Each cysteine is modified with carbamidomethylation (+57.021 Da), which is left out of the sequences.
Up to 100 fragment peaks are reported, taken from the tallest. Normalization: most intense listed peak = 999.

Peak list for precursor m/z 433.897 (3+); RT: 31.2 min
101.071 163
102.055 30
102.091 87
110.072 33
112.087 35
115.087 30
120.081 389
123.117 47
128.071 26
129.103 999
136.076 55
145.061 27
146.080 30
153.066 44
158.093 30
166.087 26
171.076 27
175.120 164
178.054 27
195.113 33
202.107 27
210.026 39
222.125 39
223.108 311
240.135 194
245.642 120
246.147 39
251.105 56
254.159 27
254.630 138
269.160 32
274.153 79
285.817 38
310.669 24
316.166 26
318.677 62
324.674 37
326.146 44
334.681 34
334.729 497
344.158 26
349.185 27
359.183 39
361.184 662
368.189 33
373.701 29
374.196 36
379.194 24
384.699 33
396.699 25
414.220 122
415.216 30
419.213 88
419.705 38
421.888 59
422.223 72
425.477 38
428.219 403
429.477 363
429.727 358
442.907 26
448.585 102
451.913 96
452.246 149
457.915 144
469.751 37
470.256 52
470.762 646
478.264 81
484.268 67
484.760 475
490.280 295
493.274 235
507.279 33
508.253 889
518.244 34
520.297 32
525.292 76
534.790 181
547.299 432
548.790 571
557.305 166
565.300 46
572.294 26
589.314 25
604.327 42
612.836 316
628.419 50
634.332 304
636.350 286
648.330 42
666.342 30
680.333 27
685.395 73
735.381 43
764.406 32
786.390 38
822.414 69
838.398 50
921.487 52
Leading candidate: SYKVSTSGPRAF
Certainty: 0.99
Mods: none; Chemical formula: C58H90N16O18; Intensity explained: 30%; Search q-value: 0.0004; Protein: Keratin, type II cytoskeletal 8 (KRT8, P05787); Measured neutral mass: 1298.669 Da
Ion assignments:
  361.184 b3-H2O+
  547.299 y5+
  428.219 precursor-NH3+++
  120.081 F immonium
  223.108 a2+
  634.332 y6+
  490.280 y4+
  452.246 y9-H2O++
  245.642 y4++
  478.264 b4+
  274.153 y5++
  525.292 y10++
  822.414 y8+
  251.105 b2+
  136.076 Y immonium
  921.487 y9+
  565.300 b5+
  735.381 y7+
  648.330 b6-H2O+
  359.183 y7-H2O++
  324.674 b6-H2O++
  112.087 R-NH3 immonium
  368.189 y7++
  666.342 b6+
  166.087 y1+
  396.699 b8-H2O++
  379.194 b3+

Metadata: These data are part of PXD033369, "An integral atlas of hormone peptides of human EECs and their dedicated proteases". The specimen is from Homo sapiens. Sample details: genotype: wild type. Proteolytic digestion was not part of the sample preparation. Mass spectrometer: Orbitrap Exploris 480.